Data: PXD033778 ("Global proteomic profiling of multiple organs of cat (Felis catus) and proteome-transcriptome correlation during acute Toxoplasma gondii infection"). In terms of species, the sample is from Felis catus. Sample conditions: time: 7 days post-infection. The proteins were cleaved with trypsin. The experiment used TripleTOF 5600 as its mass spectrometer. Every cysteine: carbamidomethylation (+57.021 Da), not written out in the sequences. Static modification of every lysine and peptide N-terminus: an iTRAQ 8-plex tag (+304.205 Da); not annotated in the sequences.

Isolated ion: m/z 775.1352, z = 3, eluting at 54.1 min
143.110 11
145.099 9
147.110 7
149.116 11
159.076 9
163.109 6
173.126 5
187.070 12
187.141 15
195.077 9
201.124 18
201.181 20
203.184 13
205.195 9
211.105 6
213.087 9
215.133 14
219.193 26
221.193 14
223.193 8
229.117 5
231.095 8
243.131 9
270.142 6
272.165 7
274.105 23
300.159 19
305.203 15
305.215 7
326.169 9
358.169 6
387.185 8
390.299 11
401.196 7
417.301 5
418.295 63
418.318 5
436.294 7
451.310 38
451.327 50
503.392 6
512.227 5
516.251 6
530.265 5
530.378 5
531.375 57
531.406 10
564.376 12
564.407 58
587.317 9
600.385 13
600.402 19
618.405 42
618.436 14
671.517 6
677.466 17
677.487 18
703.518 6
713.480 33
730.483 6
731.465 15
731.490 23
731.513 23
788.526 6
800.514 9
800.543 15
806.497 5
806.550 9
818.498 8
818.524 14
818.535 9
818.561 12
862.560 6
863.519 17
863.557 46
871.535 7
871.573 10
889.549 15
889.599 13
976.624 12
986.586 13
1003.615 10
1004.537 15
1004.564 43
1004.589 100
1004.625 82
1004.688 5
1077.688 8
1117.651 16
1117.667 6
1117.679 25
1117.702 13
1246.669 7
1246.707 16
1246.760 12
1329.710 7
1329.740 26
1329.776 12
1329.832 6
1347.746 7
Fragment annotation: {"y1 +K": 451.31, "y2 +L": 564.41, "y3 +I": 677.49, "y5 +GE": 863.56, "y6 +I": 976.62, "y7 +T": 1077.69, "b1 +I": 418.30, "b2 +L": 531.38, "b3 +S": 618.41, "b4 +I": 731.49, "b5 +S": 818.52, "b6 +A": 889.55, "b7 +D": 1004.59, "b8 +I": 1117.68, "b9 +E": 1246.71, "b10 +T": 1347.75, "y4-H2O": 788.53, "b3-H2O": 600.40, "b4-H2O": 713.48, "b5-H2O": 800.51, "b6-H2O": 871.54, "b7-H2O": 986.59, "b10-H2O": 1329.74, "a1": 390.30, "a2": 503.39, "internal SA": 159.08, "internal LS-CO": 173.13, "internal AD": 187.07, "internal LS": 201.12, "internal ET-H2O": 213.09, "internal DI": 229.12, "internal ET": 231.10, "internal IE": 243.13, "internal ISAD": 387.19}
Call: ILSISADIETIGEILK
Reliability: firm
Also possible: -
Precursor mass error: -1.4 ppm
Matched intensity: 47%
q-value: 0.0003
Protein match: Heterogeneous nuclear ribonucleoprotein K (HNRNPK, A0ABI7WK84)
Taxon: Felis catus
Order not fixed by the main ion series: G12-E13